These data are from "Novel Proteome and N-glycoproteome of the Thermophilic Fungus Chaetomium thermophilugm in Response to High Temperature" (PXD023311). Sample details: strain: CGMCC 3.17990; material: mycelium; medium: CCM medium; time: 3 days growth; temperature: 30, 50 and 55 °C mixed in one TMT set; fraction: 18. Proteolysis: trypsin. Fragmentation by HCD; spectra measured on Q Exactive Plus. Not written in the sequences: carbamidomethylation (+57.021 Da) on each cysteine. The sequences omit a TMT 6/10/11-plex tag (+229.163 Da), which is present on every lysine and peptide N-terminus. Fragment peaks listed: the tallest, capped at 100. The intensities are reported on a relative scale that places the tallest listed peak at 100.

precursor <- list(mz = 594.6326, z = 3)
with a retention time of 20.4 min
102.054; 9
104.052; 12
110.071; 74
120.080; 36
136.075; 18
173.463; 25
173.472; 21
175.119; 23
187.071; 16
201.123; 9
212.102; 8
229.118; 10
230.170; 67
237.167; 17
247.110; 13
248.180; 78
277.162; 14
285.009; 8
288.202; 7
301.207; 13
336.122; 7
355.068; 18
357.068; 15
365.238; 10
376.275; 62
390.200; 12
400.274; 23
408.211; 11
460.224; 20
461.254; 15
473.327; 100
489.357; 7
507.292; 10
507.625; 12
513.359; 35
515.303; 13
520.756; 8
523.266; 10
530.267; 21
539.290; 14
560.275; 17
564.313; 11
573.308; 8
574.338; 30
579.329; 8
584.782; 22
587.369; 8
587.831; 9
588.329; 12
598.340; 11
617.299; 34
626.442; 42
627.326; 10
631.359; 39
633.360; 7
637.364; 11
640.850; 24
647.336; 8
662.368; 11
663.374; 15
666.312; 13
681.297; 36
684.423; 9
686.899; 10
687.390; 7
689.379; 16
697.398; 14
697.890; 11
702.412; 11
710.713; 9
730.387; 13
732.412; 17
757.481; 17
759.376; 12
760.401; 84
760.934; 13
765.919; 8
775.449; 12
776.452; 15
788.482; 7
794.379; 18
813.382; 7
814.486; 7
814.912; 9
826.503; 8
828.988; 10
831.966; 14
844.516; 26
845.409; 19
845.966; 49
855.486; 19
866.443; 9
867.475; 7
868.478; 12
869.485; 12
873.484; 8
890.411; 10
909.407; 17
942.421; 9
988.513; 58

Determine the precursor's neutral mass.
1780.876 Da [(m/z − 1.00728) × 3].

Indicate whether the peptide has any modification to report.
Yep: oxidation on M13.

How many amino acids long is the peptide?
Peptide length = 15 residues.

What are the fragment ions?
102.054 = imm E, 104.052 = imm M, 175.119 = y(1), 212.102 = y(3)(2+), 230.170 = whole tag, 461.254 = b(3), 530.267 = y(5)-64, 574.338 = b(4), 617.299 = y(6)-64, 631.359 = b(5), 681.297 = y(6), 730.387 = y(7)-64, 732.412 = a(6), 760.401 = b(6), 794.379 = y(7), 845.409 = y(8)-64, 873.484 = b(7), 909.407 = y(8), 988.513 = b(8)

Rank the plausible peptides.
GSSLGELDLSGNM[+15.9949]TR - confident